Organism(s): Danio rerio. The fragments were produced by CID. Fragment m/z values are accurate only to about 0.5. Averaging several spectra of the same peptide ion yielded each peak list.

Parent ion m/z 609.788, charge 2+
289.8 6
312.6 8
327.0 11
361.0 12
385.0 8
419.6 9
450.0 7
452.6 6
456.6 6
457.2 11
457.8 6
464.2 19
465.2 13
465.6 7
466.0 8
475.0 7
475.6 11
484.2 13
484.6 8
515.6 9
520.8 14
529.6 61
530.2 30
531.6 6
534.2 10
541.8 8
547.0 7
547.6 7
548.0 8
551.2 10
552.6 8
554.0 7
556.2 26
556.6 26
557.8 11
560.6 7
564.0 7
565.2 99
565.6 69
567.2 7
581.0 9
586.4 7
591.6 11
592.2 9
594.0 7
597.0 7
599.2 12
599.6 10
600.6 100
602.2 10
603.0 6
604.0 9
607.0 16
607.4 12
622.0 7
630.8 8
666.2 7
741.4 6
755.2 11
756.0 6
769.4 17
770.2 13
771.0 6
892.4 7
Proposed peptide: RVAHTGFC[Carbamidomethyl]EAA
Confidence: 0.99
Not ruled out: none
Modified residues: carbamidomethylation on C8
Calculated mass: 1217.5611 Da
Order not shown by the fragments: R1-A3, G6-F7, C8-E9
Interpreted peaks: b3+ = 327.0, y4+ = 450.0, b4+ = 464.2, b9++ = 529.6, b5+ = 565.2, prec-H2O++ = 600.6, a7+ = 741.4, y7+ = 755.2, b7+ = 769.4, y8+ = 892.4